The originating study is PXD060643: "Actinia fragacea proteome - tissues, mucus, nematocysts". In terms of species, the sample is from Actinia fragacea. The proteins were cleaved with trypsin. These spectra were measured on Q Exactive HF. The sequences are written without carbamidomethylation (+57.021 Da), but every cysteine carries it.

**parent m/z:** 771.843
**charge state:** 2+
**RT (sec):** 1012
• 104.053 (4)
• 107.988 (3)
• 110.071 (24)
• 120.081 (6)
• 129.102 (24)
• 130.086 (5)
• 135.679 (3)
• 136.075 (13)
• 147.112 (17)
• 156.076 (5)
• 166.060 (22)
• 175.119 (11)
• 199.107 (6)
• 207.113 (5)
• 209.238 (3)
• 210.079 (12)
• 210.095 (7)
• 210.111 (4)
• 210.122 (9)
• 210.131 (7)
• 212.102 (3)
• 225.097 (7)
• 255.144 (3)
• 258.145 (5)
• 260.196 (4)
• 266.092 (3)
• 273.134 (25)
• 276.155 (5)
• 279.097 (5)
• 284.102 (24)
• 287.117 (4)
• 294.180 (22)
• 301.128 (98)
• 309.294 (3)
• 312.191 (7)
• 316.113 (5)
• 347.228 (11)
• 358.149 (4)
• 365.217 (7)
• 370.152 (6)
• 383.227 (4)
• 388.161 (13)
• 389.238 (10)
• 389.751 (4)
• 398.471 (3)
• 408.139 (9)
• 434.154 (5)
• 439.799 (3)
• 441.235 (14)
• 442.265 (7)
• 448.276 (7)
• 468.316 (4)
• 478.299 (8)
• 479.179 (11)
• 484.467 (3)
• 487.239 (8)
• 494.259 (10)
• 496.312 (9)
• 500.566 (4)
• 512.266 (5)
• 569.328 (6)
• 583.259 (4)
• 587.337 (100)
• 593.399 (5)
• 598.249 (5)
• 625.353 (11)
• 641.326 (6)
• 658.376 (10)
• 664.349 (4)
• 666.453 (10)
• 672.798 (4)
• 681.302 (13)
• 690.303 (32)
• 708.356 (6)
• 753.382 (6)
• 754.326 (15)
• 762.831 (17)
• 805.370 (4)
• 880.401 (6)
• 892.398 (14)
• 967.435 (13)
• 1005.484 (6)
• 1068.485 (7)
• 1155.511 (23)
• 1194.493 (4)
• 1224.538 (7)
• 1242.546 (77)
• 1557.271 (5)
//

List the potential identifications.
YHSSTSGDEMTSLK
ID confidence: very high, 99%
Other contenders: none in contention

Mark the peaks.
[(104.053, "Imm-M"), (110.071, "Imm-H"), (129.102, "y1-H2O"), (130.086, "y1-NH3"), (136.075, "Imm-Y"), (147.112, "y1"), (225.097, "internal-HS"), (260.196, "y2"), (273.134, "a2"), (301.128, "b2"), (347.228, "y3"), (370.152, "b3-H2O"), (388.161, "b3"), (448.276, "y4"), (681.302, "y13-H2O^2"), (690.303, "y13^2"), (708.356, "y6"), (762.831, "precursor-H2O^2"), (805.370, "y7-H2O"), (880.401, "y8"), (967.435, "y9"), (1068.485, "y10"), (1155.511, "y11"), (1224.538, "y12-H2O"), (1242.546, "y12")]

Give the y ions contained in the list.
y1, y2, y3, y4, y6, y8, y9, y10, y11, y12 and y13.